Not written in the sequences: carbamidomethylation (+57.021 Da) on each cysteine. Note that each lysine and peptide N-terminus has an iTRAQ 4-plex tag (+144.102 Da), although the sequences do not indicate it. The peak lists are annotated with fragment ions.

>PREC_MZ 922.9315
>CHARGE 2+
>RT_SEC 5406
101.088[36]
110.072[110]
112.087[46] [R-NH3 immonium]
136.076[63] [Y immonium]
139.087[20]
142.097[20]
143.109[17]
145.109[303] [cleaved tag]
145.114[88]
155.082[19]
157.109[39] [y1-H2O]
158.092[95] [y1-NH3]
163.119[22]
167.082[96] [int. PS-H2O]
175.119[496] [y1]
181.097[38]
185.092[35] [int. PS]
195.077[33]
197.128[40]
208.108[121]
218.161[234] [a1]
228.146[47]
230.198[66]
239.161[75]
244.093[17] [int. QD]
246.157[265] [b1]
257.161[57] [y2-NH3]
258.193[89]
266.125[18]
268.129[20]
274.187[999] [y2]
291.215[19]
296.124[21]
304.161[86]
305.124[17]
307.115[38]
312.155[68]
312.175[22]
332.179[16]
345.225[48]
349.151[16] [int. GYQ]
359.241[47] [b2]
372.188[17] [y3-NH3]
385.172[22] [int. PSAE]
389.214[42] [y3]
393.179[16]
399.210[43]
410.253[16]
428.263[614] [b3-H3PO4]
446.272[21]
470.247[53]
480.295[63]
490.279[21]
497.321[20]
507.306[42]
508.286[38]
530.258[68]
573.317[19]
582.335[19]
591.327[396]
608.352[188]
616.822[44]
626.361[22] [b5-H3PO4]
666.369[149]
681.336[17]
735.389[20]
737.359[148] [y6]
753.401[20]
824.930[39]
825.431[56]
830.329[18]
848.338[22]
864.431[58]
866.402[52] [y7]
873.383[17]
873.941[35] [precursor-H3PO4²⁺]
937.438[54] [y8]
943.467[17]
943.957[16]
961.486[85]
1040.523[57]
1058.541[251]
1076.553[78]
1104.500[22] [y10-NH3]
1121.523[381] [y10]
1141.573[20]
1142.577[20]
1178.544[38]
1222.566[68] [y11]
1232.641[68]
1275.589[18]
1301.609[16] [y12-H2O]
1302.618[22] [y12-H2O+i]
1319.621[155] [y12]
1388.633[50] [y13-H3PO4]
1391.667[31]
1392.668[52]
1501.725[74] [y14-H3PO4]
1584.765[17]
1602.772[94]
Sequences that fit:
1) TLS[Phospho]PTPSAEGYQDVR - 0.99
Modifications: phosphorylation on S3
Monoisotopic mass: 1843.8475 Da
Backbone bonds with an ion: 11 of 14
Precursor neutral mass: 1843.848 Da
Stretches of unproven order: P6-S7, G10-Q12

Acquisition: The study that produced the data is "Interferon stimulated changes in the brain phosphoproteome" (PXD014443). Organism of origin: Mus musculus. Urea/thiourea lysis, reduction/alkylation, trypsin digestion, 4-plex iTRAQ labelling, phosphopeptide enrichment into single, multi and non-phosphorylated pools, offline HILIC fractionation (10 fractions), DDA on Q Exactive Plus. Sample conditions: material: primary astrocytes; extract: singly phosphorylated peptides; fraction: 2. Digestion: trypsin.